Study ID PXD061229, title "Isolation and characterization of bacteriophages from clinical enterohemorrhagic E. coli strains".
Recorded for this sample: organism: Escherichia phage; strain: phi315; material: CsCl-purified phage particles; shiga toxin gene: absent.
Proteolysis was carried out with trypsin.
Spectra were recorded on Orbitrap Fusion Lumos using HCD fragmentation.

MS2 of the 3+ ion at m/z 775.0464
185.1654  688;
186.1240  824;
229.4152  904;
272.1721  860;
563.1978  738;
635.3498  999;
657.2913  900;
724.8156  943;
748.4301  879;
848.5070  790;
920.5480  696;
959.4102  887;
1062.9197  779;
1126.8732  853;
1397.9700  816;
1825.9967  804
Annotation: 272.17 [y2], 635.35 [y5], 748.43 [y6], 657.29 [b12 2+]
Best match: LSGDELHGEDPYYVLYVTPR
Estimated confidence: 60%
Lower-ranked matches: none found
Precursor neutral mass: 2322.117 Da